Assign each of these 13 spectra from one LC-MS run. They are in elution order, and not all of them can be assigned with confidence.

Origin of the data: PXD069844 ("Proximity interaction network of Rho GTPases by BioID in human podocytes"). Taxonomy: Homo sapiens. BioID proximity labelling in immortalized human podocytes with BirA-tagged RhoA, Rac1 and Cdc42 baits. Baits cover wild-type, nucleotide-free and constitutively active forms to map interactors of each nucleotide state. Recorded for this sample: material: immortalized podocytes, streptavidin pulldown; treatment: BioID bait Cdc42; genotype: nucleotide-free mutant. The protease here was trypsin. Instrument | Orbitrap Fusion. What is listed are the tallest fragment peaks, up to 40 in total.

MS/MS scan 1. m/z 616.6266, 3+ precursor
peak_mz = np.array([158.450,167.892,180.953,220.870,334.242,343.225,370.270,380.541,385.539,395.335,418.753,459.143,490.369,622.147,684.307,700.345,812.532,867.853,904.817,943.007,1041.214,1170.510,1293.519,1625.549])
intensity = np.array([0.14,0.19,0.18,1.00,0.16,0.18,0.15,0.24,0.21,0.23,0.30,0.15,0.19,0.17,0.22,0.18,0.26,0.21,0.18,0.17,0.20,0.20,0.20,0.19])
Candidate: not identified

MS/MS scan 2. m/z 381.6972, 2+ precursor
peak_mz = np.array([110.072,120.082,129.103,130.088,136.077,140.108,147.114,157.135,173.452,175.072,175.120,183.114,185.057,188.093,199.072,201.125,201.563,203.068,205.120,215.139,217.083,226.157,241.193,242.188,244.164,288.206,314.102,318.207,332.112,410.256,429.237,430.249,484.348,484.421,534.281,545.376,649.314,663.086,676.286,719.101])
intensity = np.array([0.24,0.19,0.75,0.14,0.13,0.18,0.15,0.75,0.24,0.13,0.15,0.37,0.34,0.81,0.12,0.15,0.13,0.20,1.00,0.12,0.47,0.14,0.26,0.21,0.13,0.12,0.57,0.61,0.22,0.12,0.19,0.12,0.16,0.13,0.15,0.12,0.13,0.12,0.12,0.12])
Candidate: unknown

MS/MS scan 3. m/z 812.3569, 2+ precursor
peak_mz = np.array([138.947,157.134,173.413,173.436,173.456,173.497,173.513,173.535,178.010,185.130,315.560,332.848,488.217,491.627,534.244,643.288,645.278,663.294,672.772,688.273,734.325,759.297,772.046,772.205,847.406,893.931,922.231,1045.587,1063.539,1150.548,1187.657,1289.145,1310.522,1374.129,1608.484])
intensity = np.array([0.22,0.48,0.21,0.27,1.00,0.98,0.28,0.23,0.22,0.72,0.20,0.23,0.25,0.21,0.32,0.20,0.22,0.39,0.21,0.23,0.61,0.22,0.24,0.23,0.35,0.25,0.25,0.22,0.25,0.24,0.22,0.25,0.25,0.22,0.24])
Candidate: IAEC(+58.01)SSQLAEEEEK (good)
PTMs: carboxymethylation on C4
Calculated mass: 1622.6981 Da
Bonds covered: 5 of 13
Ions assigned:
* 157.134 = a2+
* 185.130 = b2+
* 534.244 = y4+
* 645.278 = y5-H2O+
* 663.294 = y5+
* 734.325 = y6+
* 759.297 = b7-H2O+
* 847.406 = y7+

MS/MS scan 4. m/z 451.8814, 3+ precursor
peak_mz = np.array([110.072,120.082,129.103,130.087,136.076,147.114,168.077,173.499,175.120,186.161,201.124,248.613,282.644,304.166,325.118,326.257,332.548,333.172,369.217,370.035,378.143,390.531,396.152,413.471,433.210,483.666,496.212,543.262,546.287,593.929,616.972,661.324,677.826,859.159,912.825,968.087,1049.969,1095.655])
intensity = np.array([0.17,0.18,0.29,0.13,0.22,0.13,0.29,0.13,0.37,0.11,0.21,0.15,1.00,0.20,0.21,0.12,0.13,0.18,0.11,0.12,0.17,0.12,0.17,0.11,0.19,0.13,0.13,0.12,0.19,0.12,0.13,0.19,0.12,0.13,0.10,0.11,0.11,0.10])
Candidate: unassigned

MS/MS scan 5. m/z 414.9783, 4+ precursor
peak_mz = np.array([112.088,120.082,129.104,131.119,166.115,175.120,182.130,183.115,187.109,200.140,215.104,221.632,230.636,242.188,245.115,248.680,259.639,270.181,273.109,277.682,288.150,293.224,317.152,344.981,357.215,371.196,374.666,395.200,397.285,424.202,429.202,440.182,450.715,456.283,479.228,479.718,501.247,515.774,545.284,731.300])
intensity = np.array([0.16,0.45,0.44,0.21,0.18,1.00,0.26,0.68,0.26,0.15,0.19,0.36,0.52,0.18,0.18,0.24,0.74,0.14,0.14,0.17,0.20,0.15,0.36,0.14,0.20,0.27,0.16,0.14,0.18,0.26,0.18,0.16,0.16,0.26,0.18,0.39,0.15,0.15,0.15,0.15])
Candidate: not identified

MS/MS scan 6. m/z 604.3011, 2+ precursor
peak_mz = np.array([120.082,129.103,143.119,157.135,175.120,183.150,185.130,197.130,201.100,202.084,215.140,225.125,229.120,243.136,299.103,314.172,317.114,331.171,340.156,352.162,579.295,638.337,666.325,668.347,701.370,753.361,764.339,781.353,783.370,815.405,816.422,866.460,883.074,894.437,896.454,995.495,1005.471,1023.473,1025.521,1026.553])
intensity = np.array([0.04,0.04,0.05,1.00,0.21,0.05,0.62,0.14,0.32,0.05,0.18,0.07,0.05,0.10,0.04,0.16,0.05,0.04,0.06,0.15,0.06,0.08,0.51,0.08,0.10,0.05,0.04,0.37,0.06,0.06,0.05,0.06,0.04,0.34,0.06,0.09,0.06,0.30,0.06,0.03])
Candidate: ALETYGVDPSR (tentative)
Ions assigned:
* 157.135 = a2+
* 175.120 = y1+
* 185.130 = b2+
* 215.140 = int(LE-CO)
* 225.125 = int(LE-H2O)
* 243.136 = int(LE)
* 314.172 = b3+
* 894.437 = y8+
* 1005.471 = y9-H2O+
* 1023.473 = y9+

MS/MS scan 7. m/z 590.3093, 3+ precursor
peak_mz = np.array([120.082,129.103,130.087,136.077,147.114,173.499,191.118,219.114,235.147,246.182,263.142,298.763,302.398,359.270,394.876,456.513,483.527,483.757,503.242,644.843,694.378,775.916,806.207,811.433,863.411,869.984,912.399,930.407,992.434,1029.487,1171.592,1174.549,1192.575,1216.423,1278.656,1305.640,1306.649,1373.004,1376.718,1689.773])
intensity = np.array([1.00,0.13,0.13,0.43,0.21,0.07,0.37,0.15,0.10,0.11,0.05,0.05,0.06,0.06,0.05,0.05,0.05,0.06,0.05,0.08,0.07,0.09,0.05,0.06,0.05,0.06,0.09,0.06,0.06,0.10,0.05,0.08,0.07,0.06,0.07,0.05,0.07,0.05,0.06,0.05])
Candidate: FAYVAEREDELSLVK (firm)
PTMs: none
Calculated mass: 1767.9043 Da
Bonds covered: 7 of 14
Ions assigned:
* 120.082 = imm(F)
* 129.103 = y1-H2O+
* 130.087 = y1-NH3+
* 136.077 = imm(Y)
* 147.114 = y1+
* 191.118 = a2+
* 219.114 = b2+
* 235.147 = int(YV-CO)
* 246.182 = y2+
* 263.142 = int(YV)
* 359.270 = y3+
* 644.843 = y11++
* 694.378 = y12++
* 775.916 = y13++
* 811.433 = y14++
* 1305.640 = b11-H2O+
* 1306.649 = b11-H2O+ isotope

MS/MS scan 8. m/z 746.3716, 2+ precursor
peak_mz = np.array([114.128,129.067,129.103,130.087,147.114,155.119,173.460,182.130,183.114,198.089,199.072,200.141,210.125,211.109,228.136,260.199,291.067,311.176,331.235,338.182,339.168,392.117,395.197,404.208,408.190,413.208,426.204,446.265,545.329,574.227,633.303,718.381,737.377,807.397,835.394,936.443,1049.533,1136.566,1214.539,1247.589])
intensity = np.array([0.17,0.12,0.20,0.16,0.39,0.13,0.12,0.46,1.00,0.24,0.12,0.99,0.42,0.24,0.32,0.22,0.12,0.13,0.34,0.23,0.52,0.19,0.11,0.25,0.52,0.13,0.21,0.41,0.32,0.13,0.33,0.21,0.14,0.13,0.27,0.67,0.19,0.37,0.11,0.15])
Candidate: QVQSLTC(+58.01)EVDALK (firm)
PTMs: carboxymethylation on C7
Calculated mass: 1490.7287 Da
Bonds covered: 10 of 12
Ions assigned:
* 129.103 = y1-H2O+
* 130.087 = y1-NH3+
* 147.114 = y1+
* 200.141 = a2+
* 210.125 = b2-H2O+
* 211.109 = b2-NH3+
* 228.136 = b2+
* 260.199 = y2+
* 291.067 = int(C(+58.01)E)
* 331.235 = y3+
* 338.182 = b3-H2O+
* 339.168 = b3-NH3+
* 392.117 = int(TC(+58.01)E)
* 426.204 = b4-NH3+
* 446.265 = y4+
* 545.329 = y5+
* 737.377 = precursor-H2O++
* 835.394 = y7+
* 936.443 = y8+
* 1049.533 = y9+
* 1136.566 = y10+
* 1214.539 = b11-H2O+
* 1247.589 = y11-NH3+

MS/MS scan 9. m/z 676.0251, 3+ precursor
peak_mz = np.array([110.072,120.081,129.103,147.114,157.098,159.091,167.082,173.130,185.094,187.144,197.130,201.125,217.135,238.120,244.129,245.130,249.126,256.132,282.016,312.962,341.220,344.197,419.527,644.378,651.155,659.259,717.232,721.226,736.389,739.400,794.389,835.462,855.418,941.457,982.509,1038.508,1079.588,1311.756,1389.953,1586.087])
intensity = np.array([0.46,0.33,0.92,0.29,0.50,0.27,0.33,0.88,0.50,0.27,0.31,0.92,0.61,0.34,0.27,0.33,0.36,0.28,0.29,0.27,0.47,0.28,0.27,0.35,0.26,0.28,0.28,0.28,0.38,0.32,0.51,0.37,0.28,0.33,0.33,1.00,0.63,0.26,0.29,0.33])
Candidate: no confident match

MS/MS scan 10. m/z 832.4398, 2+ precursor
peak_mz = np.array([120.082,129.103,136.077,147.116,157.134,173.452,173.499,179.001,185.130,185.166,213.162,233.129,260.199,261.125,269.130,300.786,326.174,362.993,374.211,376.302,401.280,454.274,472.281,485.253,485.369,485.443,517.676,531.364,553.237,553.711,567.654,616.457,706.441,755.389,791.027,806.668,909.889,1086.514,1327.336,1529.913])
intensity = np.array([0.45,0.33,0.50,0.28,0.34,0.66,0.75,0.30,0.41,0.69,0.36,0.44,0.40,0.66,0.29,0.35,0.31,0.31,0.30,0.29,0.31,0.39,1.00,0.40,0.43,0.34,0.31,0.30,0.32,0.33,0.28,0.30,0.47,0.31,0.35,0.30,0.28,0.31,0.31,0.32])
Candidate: unidentified

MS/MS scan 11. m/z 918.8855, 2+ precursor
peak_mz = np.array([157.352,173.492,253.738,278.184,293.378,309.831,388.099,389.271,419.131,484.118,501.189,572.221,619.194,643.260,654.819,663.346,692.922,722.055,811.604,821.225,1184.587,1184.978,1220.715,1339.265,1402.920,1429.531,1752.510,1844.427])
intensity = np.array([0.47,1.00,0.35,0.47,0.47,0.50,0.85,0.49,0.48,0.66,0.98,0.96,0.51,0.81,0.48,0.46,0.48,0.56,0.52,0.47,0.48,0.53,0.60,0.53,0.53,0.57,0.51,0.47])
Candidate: unknown

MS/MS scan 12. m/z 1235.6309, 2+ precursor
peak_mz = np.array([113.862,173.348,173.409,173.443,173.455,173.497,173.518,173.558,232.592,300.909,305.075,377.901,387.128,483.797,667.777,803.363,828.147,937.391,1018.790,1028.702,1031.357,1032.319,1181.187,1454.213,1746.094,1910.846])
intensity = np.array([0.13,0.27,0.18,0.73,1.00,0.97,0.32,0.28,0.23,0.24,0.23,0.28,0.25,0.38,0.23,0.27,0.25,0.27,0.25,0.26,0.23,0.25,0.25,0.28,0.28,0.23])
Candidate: none found

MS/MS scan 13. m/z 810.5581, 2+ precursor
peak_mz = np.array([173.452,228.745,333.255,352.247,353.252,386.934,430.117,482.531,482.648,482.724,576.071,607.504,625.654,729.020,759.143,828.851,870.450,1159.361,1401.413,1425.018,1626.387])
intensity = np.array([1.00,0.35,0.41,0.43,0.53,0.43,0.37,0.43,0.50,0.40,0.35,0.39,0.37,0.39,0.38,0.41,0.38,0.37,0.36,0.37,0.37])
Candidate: not identified